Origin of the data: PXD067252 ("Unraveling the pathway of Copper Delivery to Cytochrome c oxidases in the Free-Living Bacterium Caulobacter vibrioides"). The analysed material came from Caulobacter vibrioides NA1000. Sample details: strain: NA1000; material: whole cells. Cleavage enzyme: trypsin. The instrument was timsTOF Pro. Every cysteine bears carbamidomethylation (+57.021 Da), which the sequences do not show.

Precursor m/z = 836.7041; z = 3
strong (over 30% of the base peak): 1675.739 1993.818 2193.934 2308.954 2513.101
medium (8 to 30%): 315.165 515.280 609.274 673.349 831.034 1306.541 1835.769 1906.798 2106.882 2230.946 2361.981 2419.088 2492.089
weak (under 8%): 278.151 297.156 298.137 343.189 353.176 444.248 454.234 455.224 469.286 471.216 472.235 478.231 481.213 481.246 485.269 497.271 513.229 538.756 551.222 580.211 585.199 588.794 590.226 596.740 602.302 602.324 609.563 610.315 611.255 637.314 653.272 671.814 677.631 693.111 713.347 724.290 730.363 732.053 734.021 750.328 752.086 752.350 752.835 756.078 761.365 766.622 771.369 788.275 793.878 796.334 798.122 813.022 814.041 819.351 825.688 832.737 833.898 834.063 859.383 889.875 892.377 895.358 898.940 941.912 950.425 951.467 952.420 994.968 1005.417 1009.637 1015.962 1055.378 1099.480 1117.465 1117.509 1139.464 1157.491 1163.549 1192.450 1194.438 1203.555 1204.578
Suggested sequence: AKDSLSAGCDVVLHCNGDMAEMK [very high]
Mods: only the fixed ones | Molecular formula: C100H166N30O37S4 | Monoisotopic mass: 2507.0913 Da | Share of listed intensity explained: 59% | Backbone bonds with an ion: 18 of 22 | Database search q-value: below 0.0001 | Protein's organism: Caulobacter vibrioides | Observed mass: 2507.090 Da | Order taken from the database: C9-D10, N16-G17, A20-E21
Assigned peaks: y2 at 278.151; b3-H2O at 297.156; b3-NH3 at 298.137; b3 at 315.165; y4 at 478.231; b5-H2O at 497.271; b5 at 515.280; y10++ at 596.740; b6 at 602.324; y5 at 609.274; y11++ at 653.272; b7 at 673.349; b8-NH3 at 713.347; y6 at 724.290; b8 at 730.363; y13++ at 752.350; y22+++ at 813.022; prec-NH3+++ at 831.034; y15++ at 889.875; y8 at 895.358; b18-NH3++ at 941.912; b18++ at 950.425; b10 at 1005.417; y9 at 1055.378; y10 at 1192.450; b12 at 1203.555; y16 at 1835.769; y17 at 1906.798; y18 at 1993.818; y19 at 2106.882; y20 at 2193.934; b21 at 2230.946; y21 at 2308.954; b22 at 2361.981; y22-H2O at 2419.088